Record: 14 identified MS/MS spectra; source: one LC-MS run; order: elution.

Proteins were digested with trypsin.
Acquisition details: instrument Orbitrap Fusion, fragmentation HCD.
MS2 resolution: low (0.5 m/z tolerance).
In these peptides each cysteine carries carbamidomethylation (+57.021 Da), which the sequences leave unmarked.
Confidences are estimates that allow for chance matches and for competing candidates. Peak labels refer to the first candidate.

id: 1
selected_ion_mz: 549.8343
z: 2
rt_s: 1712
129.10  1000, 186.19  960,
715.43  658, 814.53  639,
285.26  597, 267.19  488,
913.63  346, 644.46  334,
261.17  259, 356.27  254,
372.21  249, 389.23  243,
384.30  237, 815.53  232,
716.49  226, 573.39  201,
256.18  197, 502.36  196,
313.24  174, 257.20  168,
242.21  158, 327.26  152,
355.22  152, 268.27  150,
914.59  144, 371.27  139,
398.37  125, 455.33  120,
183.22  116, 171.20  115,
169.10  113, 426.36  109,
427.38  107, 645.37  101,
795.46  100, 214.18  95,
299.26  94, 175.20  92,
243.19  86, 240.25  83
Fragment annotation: y_2 = 261.17, y_3 = 389.23, y_4 = 502.36, y_5 = 573.39, y_6 = 644.46, y_7 = 715.43, y_8 = 814.53, y_9 = 913.63, b_2 = 186.19, b_3 = 285.26, b_4 = 384.30, b_5 = 455.33, b_7++ = 299.26, y_1-H2O = 129.10, y_3-H2O = 371.27, y_3-NH3 = 372.21, b_2-NH3 = 169.10, b_3-H2O = 267.19, a_4 = 356.27, y_6 M+1 = 645.37, y_7 M+1 = 716.49, y_8 M+1 = 815.53, y_9 M+1 = 914.59
Proposed peptide: GKVVAAALQNK (secure, 99%)

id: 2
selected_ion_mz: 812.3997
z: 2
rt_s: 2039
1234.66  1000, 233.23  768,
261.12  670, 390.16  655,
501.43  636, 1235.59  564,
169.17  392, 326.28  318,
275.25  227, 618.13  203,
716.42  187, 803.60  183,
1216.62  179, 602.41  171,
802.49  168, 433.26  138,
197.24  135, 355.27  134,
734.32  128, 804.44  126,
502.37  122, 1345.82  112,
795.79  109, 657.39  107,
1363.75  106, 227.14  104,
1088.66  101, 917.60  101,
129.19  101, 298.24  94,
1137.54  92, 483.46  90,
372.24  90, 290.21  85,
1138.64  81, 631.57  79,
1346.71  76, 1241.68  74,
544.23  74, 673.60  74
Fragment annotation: y_2 = 275.25, y_4 = 501.43, y_5 = 602.41, y_7 = 802.49, y_8 = 917.60, y_10 = 1137.54, y_11 = 1234.66, y_11++ = 618.13, y_12 = 1363.75, b_2 = 261.12, b_3 = 390.16, b_5 = 544.23, y_1-H2O = 129.19, y_11-H2O = 1216.62, y_12-H2O++ = 673.60, b_3-H2O = 372.24, a_2 = 233.23, prec-H2O++ = 803.60, y_4 M+1 = 502.37, y_10 M+1 = 1138.64, y_11 M+1 = 1235.59
Proposed peptide: M(ox)IEPGYDSLTPEKK (secure, 99%)

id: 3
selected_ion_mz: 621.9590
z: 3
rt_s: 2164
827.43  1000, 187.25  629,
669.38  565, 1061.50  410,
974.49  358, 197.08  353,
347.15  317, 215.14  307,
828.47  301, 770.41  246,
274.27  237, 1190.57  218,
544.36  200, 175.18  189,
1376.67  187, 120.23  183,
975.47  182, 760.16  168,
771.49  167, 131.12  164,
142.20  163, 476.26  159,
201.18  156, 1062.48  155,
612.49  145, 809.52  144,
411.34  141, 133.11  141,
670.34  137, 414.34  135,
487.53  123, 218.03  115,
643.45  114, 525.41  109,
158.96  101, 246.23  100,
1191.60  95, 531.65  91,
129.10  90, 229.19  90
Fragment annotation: y_1 = 175.18, y_2 = 274.27, y_3 = 411.34, y_4 = 525.41, y_5 = 612.49, y_6 = 669.38, y_7 = 770.41, y_8 = 827.43, y_8++ = 414.34, y_9 = 974.49, y_10 = 1061.50, y_10++ = 531.65, y_11 = 1190.57, y_13 = 1376.67, b_2 = 215.14, b_2-H2O = 197.08, a_2 = 187.25, immonium F = 120.23, y_8 M+1 = 828.47, y_9 M+1 = 975.47, y_10 M+1 = 1062.48, y_11 M+1 = 1191.60
Proposed peptide: ITLCGEESFGTGSNHVR (secure, 99%)

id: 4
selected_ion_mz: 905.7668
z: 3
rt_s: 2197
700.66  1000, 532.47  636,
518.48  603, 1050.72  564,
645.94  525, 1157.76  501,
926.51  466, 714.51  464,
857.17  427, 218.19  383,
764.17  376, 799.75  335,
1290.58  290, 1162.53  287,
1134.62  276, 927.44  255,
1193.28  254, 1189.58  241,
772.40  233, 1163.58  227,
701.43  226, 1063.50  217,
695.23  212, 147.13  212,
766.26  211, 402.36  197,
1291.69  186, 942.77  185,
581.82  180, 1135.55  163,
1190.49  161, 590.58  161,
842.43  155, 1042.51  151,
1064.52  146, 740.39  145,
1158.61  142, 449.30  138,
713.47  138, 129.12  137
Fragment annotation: y_1 = 147.13, y_2 = 218.19, y_4 = 402.36, y_12 = 1189.58, y_14++ = 713.47, b_3 = 449.30, b_6 = 740.39, b_7 = 926.51, b_8 = 1063.50, b_8++ = 532.47, b_9 = 1162.53, b_9++ = 581.82, b_10 = 1290.58, b_10++ = 645.94, b_11++ = 714.51, b_12++ = 764.17, b_15+++ = 590.58, b_16++ = 942.77, b_18++ = 1050.72, b_18+++ = 700.66, b_20++ = 1157.76, b_20+++ = 772.40, b_21++ = 1193.28, a_1 or y_1-H2O = 129.12, b_13++ or y_22+++ = 799.75, b_14++ or b_23+++ = 857.17, b_7 M+1 = 927.44, b_8 M+1 = 1064.52, b_9 M+1 = 1163.58, y_12 M+1 = 1190.49, b_10 M+1 = 1291.69
Proposed peptide: RYEAYGWHVQHVADGNTDVDAIAK (secure, 99%)

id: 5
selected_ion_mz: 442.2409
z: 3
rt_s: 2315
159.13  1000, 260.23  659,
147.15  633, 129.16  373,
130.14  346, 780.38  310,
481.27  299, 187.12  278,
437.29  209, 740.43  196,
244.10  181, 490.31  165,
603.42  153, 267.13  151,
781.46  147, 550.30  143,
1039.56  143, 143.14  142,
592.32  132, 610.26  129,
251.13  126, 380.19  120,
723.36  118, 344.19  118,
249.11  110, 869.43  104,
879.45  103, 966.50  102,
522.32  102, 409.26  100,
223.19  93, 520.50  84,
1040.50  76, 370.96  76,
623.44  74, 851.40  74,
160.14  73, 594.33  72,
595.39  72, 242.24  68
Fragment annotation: y_1 = 147.15, y_2 = 260.23, y_4 = 490.31, y_5 = 603.42, y_6 = 740.43, y_6++ = 370.96, y_7 = 869.43, y_9 = 1039.56, y_9++ = 520.50, y_10+++ = 380.19, b_2 = 187.12, y_1-H2O = 129.16, y_2-H2O = 242.24, y_6-NH3 = 723.36, y_7-H2O = 851.40, a_2 = 159.13, b_8-H2O++ or y_11+++ = 409.26, y_9 M+1 = 1040.50
Proposed peptide: VSVGLEHIDDIK (secure, 99%)

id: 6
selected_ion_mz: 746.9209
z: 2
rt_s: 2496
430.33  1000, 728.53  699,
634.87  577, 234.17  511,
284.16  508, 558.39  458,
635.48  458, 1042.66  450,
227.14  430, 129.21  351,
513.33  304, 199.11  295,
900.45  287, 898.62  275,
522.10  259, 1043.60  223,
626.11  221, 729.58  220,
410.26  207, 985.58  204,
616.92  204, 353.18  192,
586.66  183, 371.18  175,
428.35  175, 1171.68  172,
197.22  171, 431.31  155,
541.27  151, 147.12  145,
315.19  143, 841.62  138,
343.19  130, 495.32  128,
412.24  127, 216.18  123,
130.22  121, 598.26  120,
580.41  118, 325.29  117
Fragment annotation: y_1 = 147.12, y_2 = 234.17, y_4 = 430.33, y_5 = 558.39, y_7 = 728.53, y_8 = 841.62, y_9 = 898.62, y_10 = 985.58, y_11 = 1042.66, y_11++ = 522.10, y_12 = 1171.68, y_12++ = 586.66, y_13++ = 634.87, y_1-H2O = 129.21, y_2-H2O = 216.18, y_3-H2O = 315.19, y_4-H2O = 412.24, y_5-NH3 = 541.27, y_13-H2O++ = 626.11, a_2 = 197.22, y_4 M+1 = 431.31, y_7 M+1 = 729.58, y_11 M+1 = 1043.60
Proposed peptide: (pyro)-QIPEGSGIGIKPVSK (secure, 99%)

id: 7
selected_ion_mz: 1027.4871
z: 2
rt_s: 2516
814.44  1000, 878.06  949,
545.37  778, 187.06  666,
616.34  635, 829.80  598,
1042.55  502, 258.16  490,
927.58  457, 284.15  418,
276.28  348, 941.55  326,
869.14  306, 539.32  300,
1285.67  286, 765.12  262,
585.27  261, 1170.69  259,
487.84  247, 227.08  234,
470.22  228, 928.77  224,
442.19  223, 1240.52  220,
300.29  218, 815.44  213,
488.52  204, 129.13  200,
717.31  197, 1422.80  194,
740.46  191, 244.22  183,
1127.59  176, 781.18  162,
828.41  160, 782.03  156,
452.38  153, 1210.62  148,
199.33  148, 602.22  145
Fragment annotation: y_2 = 276.28, y_4 = 488.52, y_5 = 545.37, y_6 = 616.34, y_7 = 717.31, y_8 = 814.44, y_9 = 927.58, y_10 = 1042.55, y_11 = 1170.69, y_12 = 1285.67, y_14++ = 765.12, y_15++ = 829.80, y_16++ = 878.06, b_2 = 187.06, b_3 = 300.29, b_10 = 1127.59, b_11 = 1240.52, y_1-H2O = 129.13, y_2-H2O = 258.16, y_4-H2O = 470.22, y_16-H2O++ = 869.14, y_8 M+1 = 815.44, y_9 M+1 = 928.77
Proposed peptide: GELPEGWDKDLPTAGPDEK (secure, 99%)

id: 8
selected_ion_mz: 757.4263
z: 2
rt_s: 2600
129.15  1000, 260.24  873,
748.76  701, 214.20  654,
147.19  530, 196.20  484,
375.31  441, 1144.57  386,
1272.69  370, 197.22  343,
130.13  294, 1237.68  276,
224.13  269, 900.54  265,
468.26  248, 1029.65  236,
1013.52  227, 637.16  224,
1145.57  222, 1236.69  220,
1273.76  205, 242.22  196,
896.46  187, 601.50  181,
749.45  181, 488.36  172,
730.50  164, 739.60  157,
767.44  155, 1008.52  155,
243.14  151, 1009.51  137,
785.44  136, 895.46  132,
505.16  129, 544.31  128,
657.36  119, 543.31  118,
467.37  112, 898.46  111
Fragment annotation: y_1 = 147.19, y_2 = 260.24, y_3 = 375.31, y_4 = 488.36, y_5 = 601.50, y_6 = 730.50, y_8 = 900.54, y_9 = 1029.65, y_10 = 1144.57, y_11 = 1272.69, y_11++ = 637.16, b_2 = 242.22, y_1-H2O = 129.15, b_2-H2O = 224.13, b_4-H2O = 467.37, b_4-NH3 = 468.26, b_7-NH3 = 767.44, b_8-H2O = 895.46, b_8-NH3 = 896.46, b_9-H2O = 1008.52, b_11-H2O = 1236.69, b_11-NH3 = 1237.68, a_2 = 214.20, prec-H2O++ = 748.76, y_10 M+1 = 1145.57, y_11 M+1 = 1273.76
Proposed peptide: QIKDEGIELIDLK (secure, 99%)

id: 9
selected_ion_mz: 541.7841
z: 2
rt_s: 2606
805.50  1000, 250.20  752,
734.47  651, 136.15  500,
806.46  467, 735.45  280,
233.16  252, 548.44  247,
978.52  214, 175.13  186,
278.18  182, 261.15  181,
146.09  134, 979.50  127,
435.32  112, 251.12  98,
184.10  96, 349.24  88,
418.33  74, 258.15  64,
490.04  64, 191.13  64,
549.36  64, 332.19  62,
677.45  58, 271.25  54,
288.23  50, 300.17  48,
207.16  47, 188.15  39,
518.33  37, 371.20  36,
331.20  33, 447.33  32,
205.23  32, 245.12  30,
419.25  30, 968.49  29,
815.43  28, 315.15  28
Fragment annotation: y_1 = 175.13, y_2 = 288.23, y_3 = 435.32, y_4 = 548.44, y_5 = 677.45, y_6 = 734.47, y_7 = 805.50, y_8 = 968.49, b_2 = 278.18, b_3 = 349.24, y_2-NH3 = 271.25, y_3-NH3 = 418.33, b_2-NH3 = 261.15, b_3-H2O = 331.20, b_3-NH3 = 332.19, b_5-NH3 = 518.33, a_2 = 250.20, immonium Y = 136.15, y_4 M+1 = 549.36, y_6 M+1 = 735.45, y_7 M+1 = 806.46
Proposed peptide: NYAGEIFLR (secure, 99%)

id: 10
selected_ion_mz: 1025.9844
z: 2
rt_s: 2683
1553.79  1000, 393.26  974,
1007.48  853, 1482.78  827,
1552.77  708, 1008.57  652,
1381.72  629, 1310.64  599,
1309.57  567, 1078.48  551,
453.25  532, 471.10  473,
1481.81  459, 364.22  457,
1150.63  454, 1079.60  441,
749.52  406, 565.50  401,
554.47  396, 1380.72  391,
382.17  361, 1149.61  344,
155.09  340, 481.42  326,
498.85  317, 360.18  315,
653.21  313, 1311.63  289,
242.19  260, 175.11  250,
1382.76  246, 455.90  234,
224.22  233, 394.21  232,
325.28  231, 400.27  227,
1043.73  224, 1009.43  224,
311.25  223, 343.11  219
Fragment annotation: y_1 = 175.11, y_3 = 393.26, y_5 = 565.50, y_7 = 749.52, y_10 = 1007.48, y_11 = 1078.48, y_12 = 1149.61, y_13 = 1309.57, y_14 = 1380.72, y_15 = 1481.81, y_16 = 1552.77, b_2 = 155.09, b_3 = 242.19, b_5 = 400.27, b_3-H2O = 224.22, b_4-H2O = 311.25, b_5-H2O = 382.17, b_6-H2O = 481.42, b_8-H2O = 653.21, y_3 M+1 = 394.21, y_10 M+1 = 1008.57, y_11 M+1 = 1079.60
Proposed peptide: GPSSAVATACAAGSNAIGDAFR (secure, 99%)

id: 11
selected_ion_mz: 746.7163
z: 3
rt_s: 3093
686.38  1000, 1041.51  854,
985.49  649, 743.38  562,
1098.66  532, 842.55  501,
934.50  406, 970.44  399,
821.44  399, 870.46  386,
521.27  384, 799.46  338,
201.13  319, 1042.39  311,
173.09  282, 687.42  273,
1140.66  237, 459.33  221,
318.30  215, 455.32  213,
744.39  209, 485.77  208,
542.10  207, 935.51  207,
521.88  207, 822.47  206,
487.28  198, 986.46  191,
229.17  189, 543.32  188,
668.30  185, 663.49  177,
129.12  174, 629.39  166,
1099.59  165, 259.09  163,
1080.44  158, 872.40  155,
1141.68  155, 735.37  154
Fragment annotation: y_4 = 318.30, y_5 = 455.32, y_7 = 629.39, y_8 = 686.38, y_9 = 799.46, y_10 = 870.46, y_11 = 985.49, y_12 = 1098.66, b_7 = 743.38, b_8 = 842.55, b_9 = 970.44, b_9++ = 485.77, b_10 = 1041.51, b_10++ = 521.27, b_11 = 1140.66, y_1-H2O = 129.12, y_8-H2O = 668.30, y_8 M+1 = 687.42, b_7 M+1 = 744.39, y_11 M+1 = 986.46, b_10 M+1 = 1042.39, y_12 M+1 = 1099.59, b_11 M+1 = 1141.68
Proposed peptide: KADIDAEVQAVIDAIGSSHGGGK (secure, 99%)

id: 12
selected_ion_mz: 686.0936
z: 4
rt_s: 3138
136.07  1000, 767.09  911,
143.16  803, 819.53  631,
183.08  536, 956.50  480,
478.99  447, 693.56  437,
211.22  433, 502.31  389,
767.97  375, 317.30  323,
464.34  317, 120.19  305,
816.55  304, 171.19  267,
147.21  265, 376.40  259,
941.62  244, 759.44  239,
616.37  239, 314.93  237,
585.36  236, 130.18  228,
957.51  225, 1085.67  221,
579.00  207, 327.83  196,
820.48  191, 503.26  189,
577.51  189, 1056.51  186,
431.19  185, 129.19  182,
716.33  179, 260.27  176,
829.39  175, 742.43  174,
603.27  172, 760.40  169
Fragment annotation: y_1 = 147.21, y_2 = 260.27, y_3 = 317.30, y_4 = 464.34, y_5 = 577.51, y_8 = 819.53, y_9 = 956.50, y_9++ = 478.99, y_10 = 1085.67, y_11++ = 579.00, y_13++ = 693.56, y_14++ = 767.09, y_15++ = 816.55, y_17++ = 941.62, b_2 = 171.19, b_15++ = 829.39, y_1-H2O = 129.19, y_1-NH3 = 130.18, a_2 = 143.16, immonium F = 120.19, immonium Y = 136.07, y_8 M+1 = 820.48, y_9 M+1 = 957.51
Proposed peptide: AVPIYQTSSYVFNDAEHGANLFGLK (secure, 99%)

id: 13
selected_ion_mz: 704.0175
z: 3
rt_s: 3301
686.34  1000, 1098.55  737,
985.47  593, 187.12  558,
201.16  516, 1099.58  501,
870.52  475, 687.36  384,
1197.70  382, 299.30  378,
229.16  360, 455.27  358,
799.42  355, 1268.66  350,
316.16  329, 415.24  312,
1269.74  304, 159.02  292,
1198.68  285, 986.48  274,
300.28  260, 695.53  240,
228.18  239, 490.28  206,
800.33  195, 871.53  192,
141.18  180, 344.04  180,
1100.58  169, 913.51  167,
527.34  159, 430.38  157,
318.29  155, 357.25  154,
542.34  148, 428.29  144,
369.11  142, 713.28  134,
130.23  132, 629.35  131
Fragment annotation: y_4 = 318.29, y_5 = 455.27, y_5++ = 228.18, y_6 = 542.34, y_7 = 629.35, y_8 = 686.34, y_8++ = 344.04, y_9 = 799.42, y_10 = 870.52, y_11 = 985.47, y_12 = 1098.55, y_13 = 1197.70, y_14 = 1268.66, b_2 = 187.12, b_4 = 415.24, b_9 = 913.51, b_14++ = 713.28, a_2 = 159.02, y_8 M+1 = 687.36, y_9 M+1 = 800.33, y_10 M+1 = 871.53, y_11 M+1 = 986.48, y_12 M+1 = 1099.58, y_13 M+1 = 1198.68, y_14 M+1 = 1269.74
Proposed peptide: ADIDAEVQAVIDAIGSSHGGGK (secure, 99%)

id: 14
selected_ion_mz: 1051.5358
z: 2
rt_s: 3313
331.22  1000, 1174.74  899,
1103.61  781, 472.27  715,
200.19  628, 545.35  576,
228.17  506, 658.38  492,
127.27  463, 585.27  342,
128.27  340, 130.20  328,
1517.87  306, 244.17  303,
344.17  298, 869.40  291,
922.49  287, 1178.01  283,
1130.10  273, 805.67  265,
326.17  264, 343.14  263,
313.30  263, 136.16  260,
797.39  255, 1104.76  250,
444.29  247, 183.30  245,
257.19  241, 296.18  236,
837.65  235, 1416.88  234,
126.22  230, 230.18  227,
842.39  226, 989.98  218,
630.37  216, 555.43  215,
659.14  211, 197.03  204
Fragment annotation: y_2 = 244.17, y_3 = 331.22, y_4 = 444.29, y_5 = 545.35, y_6 = 658.38, y_10 = 1103.61, y_11 = 1174.74, y_13 = 1416.88, y_14 = 1517.87, b_2 = 228.17, b_3 = 343.14, b_4 = 472.27, b_5 = 585.27, y_3-H2O = 313.30, b_3-NH3 = 326.17, b_7-H2O = 797.39, a_2 = 200.19, y_10 M+1 = 1104.76
Proposed peptide: NLDEITELAGCDLLTISPK (secure, 99%)